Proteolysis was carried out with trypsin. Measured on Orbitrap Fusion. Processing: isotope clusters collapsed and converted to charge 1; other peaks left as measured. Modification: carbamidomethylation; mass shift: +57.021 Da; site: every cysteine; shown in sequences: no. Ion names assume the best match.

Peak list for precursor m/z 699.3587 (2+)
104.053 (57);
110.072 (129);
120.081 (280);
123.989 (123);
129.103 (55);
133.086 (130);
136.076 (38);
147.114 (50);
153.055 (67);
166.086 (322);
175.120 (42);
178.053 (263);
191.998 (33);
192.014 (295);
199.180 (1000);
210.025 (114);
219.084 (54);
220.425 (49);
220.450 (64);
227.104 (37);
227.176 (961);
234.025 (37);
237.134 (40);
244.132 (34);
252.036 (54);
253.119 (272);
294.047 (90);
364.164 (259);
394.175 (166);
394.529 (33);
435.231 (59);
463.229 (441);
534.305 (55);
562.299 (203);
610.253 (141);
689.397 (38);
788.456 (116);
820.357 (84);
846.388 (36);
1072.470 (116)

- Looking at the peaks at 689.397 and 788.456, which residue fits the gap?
  The gap comes to 99.059. The residue that fits is valine (V), residue mass 99.068.

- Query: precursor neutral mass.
  (m/z − 1.00728) × 2 = 1396.703 Da.

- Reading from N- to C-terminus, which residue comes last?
  Phenylalanine, symbol F.

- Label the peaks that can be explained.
  166.086 [y1 +F], 253.119 [y2 +S], 610.253 [y5 +PEM], 846.388 [y7 +HV], 1072.470 [y9 +PE], 227.176 [b2 +LI], 689.397 [b6], 788.456 [b7 +V], 199.180 [a2], 227.104 [internal-PE], 237.134 [internal-HV], 364.164 [internal-PEH], 463.229 [internal-VPEH], 104.053 [Imm-M], 110.072 [Imm-H], 120.081 [Imm-F]

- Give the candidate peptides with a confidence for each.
  1. LIVPEHVPEMSF - 99%

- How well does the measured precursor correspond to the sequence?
  The calculated m/z is 699.3603, so the error is -2.3 ppm.

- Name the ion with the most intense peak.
  m/z 199.180 is assigned as a2, that is, the first 2 residues (LI), charge 1+, minus CO.

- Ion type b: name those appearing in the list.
  b2, b6 and b7.